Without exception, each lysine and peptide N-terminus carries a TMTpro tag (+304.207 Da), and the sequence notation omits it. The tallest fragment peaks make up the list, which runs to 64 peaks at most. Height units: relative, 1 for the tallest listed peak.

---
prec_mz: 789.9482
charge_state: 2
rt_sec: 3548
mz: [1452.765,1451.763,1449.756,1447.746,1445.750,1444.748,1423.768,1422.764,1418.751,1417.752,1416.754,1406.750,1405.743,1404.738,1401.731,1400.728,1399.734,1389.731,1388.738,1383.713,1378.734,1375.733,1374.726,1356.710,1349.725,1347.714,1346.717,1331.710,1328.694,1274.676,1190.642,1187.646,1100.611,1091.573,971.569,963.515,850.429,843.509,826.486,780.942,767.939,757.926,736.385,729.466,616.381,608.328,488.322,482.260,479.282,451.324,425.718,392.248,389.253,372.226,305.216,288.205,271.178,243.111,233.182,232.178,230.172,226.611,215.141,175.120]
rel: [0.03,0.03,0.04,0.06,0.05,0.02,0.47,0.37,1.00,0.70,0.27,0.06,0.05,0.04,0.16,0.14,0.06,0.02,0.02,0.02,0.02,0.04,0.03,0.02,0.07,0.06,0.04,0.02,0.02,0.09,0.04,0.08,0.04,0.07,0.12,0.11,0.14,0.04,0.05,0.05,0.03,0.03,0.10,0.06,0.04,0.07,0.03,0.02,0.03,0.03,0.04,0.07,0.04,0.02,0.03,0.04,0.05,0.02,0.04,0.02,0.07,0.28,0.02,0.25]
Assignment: SSEQNLQVTLR
Certainty: high, 99%
Modifications: only the fixed ones
Chemical formula: C60[13C]7H116N18[15N]2O23
Calculated monoisotopic mass: 1577.8698 Da
Bonds covered: 10 of 10
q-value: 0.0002
Source protein: Pleckstrin homology domain-containing family M member 3 (Plekhm3, Q8BM47)
Precursor neutral mass: 1577.882 Da
Residues the ladder does not order: none
Labelled peaks: 175.120 -> y1+, 271.178 -> y2-NH3+, 288.205 -> y2+, 305.216 -> intact tag, 372.226 -> y3-NH3+, 389.253 -> y3+, 392.248 -> b1+, 479.282 -> b2+, 488.322 -> y4+, 608.328 -> b3+, 616.381 -> y5+, 729.466 -> y6+, 736.385 -> b4+, 780.942 -> prec-H2O++, 826.486 -> y7-NH3+, 843.509 -> y7+, 850.429 -> b5+, 963.515 -> b6+, 971.569 -> y8+, 1091.573 -> b7+, 1100.611 -> y9+, 1187.646 -> y10+, 1190.642 -> b8+

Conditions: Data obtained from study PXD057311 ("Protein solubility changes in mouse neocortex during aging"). Sample organism: Mus musculus. Neocortex tissue fractions run on short gels, in-gel trypsin digestion, TMT 18-plex labelling, pooling, basic pH reverse phase fractionation, nano C18 LC-MS/MS (90 min gradient) in data-dependent HCD mode on an Orbitrap. Enzyme used for proteolysis: trypsin. MS instrument: Orbitrap Exploris 480 | fragmentation: HCD.